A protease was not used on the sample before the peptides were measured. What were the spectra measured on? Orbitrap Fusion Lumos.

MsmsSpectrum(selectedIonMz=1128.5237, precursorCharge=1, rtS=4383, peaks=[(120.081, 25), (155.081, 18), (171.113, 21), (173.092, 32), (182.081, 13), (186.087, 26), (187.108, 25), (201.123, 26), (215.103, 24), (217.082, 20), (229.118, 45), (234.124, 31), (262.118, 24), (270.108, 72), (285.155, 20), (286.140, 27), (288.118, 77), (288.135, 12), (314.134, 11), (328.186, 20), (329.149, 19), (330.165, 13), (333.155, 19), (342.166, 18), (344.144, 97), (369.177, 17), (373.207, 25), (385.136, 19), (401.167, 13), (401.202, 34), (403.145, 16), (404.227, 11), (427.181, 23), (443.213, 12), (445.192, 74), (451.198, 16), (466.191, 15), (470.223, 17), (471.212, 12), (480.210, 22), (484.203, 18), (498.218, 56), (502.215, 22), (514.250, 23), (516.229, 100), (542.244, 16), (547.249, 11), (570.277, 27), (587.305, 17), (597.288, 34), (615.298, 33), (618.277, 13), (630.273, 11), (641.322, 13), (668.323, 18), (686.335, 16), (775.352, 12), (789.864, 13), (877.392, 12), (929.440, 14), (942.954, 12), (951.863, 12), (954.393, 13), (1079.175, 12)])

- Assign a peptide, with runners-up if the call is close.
  ATDLDVANFY - 99%

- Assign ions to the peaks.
    120.08 immonium F
  173.09 b2
  182.08 y1
  285.16 int(VAN)
  286.14 int(DVA)
  288.12 b3
  328.19 int(LDV)
  329.15 y2
  330.17 int(TDL)
  333.16 int(ANF)
  344.14 int(DLD)
  373.21 a4
  401.20 b4
  443.21 int(DLDV)
  445.19 int(TDLD)
  498.22 b5-H2O
  516.23 b5
  587.31 a6
  597.29 b6-H2O
  615.30 b6
  668.32 b7-H2O
  686.34 b7
  929.44 b9-H2O

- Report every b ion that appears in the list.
  b2, b3, b4, b5, b6 and b7.